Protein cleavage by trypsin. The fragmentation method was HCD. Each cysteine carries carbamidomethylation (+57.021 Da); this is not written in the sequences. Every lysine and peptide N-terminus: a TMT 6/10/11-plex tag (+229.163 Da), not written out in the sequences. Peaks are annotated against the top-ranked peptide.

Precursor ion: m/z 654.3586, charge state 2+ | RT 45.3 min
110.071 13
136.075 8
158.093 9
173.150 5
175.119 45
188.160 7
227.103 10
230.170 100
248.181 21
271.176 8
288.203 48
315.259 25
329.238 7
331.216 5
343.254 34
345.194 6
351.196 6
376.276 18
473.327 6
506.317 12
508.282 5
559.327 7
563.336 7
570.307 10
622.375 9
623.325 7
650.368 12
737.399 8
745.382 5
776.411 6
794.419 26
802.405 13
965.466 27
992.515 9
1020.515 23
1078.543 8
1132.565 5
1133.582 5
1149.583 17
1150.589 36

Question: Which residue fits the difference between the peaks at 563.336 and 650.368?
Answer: The spacing of 87.032 matches serine (S), whose residue mass is 87.032.

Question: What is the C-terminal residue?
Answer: Arginine, R.

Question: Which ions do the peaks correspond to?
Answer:
immonium Y: 136.08
y(1)-NH3: 158.09
y(1): 175.12
int(PE): 227.10
tag ion: 230.17
y(2)-NH3: 271.18
y(2): 288.20
a(1): 315.26
b(1): 343.25
b(2): 506.32
b(3): 563.34
a(4): 622.38
b(4): 650.37
b(5): 737.40
y(7): 745.38
b(6)-H2O: 776.41
b(6): 794.42
y(8): 802.41
y(9): 965.47
b(8): 1020.52

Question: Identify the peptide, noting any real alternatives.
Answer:
#1 LYGSSGPELR (99%)

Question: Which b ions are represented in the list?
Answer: b1, b2, b3, b4, b5, b6 and b8.